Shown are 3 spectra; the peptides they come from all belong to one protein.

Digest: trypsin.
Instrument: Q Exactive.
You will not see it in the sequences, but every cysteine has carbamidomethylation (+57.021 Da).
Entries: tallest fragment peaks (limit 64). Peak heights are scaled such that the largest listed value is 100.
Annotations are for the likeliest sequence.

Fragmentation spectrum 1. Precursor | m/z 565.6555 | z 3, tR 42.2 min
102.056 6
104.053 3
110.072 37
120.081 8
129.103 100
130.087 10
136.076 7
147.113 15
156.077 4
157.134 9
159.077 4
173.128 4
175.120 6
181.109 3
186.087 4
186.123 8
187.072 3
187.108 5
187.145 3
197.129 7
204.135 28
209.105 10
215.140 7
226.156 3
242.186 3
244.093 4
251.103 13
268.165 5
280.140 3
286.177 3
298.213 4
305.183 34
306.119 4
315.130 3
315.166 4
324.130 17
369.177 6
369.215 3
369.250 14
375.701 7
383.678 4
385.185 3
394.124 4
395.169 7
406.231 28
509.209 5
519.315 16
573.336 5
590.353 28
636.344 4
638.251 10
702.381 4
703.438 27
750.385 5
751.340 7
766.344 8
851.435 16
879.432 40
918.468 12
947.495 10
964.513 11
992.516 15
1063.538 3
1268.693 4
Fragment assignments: 102.056 is imm E, 110.072 is imm H, 129.103 is y_1-H2O+, 130.087 is y_1-NH3+, 147.113 is y_1+, 159.077 is TG internal, 181.109 is AH-CO internal, 186.087 is AN internal, 186.123 is y_2-H2O+, 187.072 is DA internal, 187.108 is y_2-NH3+, 187.145 is LT-CO internal, 197.129 is LT-H2O internal, 204.135 is y_2+, 209.105 is AH internal, 215.140 is LT internal, 242.186 is b_2+, 244.093 is NE internal, 268.165 is ALT-H2O internal, 280.140 is AHA internal, 286.177 is ALT internal, 298.213 is ILA internal, 305.183 is y_3+, 315.130 is ANE internal, 315.166 is KDA internal, 324.130 is DAH internal, 375.701 is b_7++, 395.169 is DAHA internal, 406.231 is y_4+, 519.315 is y_5+, 590.353 is y_6+, 636.344 is b_6+, 703.438 is y_7+, 750.385 is b_7+, 851.435 is a_8+, 879.432 is b_8+, 992.516 is b_9+
Match: LKDAHANEILALTTGK
Match probability: 0.99
Also possible: none found

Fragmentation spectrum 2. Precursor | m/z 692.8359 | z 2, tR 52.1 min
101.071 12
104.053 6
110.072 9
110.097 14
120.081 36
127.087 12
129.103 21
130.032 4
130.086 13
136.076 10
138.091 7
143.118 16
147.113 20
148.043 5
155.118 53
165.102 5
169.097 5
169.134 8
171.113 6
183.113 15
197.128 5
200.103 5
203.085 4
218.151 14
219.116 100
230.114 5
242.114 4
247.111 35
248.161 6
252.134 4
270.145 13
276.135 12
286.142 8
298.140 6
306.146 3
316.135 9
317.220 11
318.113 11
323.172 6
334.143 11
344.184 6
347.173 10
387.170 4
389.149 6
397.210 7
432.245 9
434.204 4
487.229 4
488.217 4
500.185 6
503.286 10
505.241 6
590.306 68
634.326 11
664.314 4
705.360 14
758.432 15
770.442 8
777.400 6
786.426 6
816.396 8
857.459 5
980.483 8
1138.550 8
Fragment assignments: 101.071 is imm Q, 104.053 is imm M, 120.081 is imm F, 129.103 is y_1-H2O+, 130.086 is y_1-NH3+, 143.118 is VA-CO internal, 147.113 is y_1+, 171.113 is VA internal, 183.113 is b_2-CH4SO+, 200.103 is QA internal, 203.085 is AM internal, 218.151 is y_2+, 219.116 is a_2+, 247.111 is b_2+, 270.145 is b_3-CH4SO+, 276.135 is FQ internal, 286.142 is ADV internal, 306.146 is a_3+, 316.135 is b_3-H2O+, 317.220 is y_3+, 318.113 is MAD internal, 334.143 is b_3+, 344.184 is y_7-H2O++, 347.173 is AFQ internal, 387.170 is b_4-H2O+, 389.149 is AMAD internal, 432.245 is y_4+, 434.204 is SAFQ internal, 503.286 is y_5+, 634.326 is y_6+, 705.360 is y_7+, 816.396 is y_8-NH3+, 980.483 is y_9+, 1138.550 is y_11+
Match: M[+15.9949]VSAFQAMADVAK
Match probability: 0.99
Also possible: none found
Probably mixed in: RFTANPVATQLVLTADETK/3 at m/z 692.38, with 248.161 is y_2+, 590.306 is b_5+, 664.314 is y_6+, 777.400 is y_7+, 786.426 is b_7+, 857.459 is b_8+

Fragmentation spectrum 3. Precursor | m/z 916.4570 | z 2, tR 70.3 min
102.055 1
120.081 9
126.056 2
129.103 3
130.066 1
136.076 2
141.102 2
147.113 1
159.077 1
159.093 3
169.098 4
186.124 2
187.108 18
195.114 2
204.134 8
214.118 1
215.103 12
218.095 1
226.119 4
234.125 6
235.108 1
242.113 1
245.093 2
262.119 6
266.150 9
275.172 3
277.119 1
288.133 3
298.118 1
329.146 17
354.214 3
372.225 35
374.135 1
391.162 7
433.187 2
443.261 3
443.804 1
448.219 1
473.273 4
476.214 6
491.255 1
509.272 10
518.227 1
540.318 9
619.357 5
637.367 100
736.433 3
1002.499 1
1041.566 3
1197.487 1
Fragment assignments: 102.055 is imm E, 120.081 is imm F, 129.103 is y_1-H2O+, 141.102 is PA-CO internal, 147.113 is y_1+, 159.077 is GT internal, 159.093 is imm W, 169.098 is PA internal, 186.124 is y_2-H2O+, 187.108 is a_2+, 195.114 is PP internal, 204.134 is y_2+, 214.118 is VN internal, 215.103 is b_2+, 226.119 is PAG internal, 234.125 is NF-CO internal, 262.119 is NF internal, 266.150 is PPA internal, 275.172 is y_3+, 277.119 is FE internal, 329.146 is b_3+, 354.214 is y_4-H2O+, 372.225 is y_4+, 391.162 is NFE internal, 443.261 is y_5+, 448.219 is a_4+, 476.214 is b_4+, 540.318 is y_6+, 637.367 is y_7+, 736.433 is y_8+, 1041.566 is y_11+
Match: DVNFEWGTFVPPAPAGK
Match probability: 0.99
Also possible: none found

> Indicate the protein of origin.
Probable sugar-binding periplasmic protein (HMPREF9195_00152, A0AA87NSF0, Treponema medium).

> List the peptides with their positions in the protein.
MVSAFQAMADVAK (228-240), DVNFEWGTFVPPAPAGK (278-294), LKDAHANEILALTTGK (352-367).

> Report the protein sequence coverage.
The sequence coverage is 46 of 420 residues, equal to 11%.